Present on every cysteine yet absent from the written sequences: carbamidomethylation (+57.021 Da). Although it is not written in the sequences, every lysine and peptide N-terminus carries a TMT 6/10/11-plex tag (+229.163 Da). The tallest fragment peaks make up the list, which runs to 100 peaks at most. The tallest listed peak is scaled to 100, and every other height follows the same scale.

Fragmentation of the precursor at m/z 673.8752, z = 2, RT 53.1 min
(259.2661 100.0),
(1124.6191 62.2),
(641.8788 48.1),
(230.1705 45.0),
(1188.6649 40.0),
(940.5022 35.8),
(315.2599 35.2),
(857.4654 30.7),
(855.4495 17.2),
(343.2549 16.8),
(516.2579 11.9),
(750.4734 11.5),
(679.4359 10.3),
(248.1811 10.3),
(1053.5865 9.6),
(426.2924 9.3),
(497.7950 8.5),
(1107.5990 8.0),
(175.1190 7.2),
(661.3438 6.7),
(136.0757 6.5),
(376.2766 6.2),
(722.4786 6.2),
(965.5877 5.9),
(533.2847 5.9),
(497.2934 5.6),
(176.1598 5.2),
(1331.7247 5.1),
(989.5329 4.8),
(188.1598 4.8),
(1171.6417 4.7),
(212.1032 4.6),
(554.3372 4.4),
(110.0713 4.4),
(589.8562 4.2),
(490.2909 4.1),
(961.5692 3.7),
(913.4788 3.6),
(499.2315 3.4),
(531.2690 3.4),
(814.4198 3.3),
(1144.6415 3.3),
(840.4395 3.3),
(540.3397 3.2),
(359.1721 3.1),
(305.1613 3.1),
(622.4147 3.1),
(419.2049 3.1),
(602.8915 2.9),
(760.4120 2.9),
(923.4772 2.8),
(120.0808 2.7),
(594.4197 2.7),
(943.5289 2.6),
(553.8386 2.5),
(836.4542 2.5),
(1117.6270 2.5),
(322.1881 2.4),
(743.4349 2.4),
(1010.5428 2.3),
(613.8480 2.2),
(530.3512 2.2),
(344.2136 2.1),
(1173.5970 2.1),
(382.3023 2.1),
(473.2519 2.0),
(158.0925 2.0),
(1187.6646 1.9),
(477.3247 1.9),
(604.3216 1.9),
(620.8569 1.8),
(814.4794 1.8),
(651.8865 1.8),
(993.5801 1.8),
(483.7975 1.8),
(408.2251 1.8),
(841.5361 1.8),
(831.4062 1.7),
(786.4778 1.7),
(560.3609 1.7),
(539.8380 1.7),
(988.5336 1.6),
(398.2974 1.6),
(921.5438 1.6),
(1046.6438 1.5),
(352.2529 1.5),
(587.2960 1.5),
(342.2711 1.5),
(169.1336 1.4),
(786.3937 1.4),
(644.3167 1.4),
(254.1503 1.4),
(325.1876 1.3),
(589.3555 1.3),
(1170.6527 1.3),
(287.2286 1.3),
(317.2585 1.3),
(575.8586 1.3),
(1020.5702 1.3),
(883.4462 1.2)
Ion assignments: y1 +R (175.1190), y2 +F (322.1881), y4 +PN (533.2847), y5 +A (604.3216), y6 +G (661.3438), y7 +V (760.4120), y8 +P (857.4654), b1 +I (343.2549), b2 +M[+15.9949] (490.2909), b5 +PVG (743.4349), b6 +A (814.4794), y1-NH3 (158.0925), y2-NH3 (305.1613), y3-NH3 (419.2049), y4-NH3 (516.2579), y5-NH3 (587.2960), y6-NH3 (644.3167), y8-NH3 (840.4395), y9-CH4SO (940.5022), b2-CH4SO (426.2924), b4-CH4SO (622.4147), b5-CH4SO (679.4359), b6-CH4SO (750.4734), b8-CH4SO (961.5692), a1 (315.2599), a6 (786.4778), p-CH4SO^2+ (641.8788), Imm-F (120.0808), tag ion (230.1705)
Suggested sequence: IM[+15.9949]PVGAPNFR (very high, 99%)
Formula: C58[13C]4H100N15[15N]O15S
Matched intensity: 42%
Bonds covered: 8 of 9
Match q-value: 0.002
Protein: Enolase (eno, P37869)
Position in protein: 167-176
Organism: Bacillus subtilis

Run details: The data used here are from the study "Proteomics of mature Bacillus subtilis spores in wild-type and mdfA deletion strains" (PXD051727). organism=Bacillus subtilis PY79. The sample: strain: PY79; material: mature spores; extract: high pH reversed-phase peptide fraction; fraction: 6. Peptides were generated by digestion with trypsin. Instrument for these spectra: Orbitrap Fusion.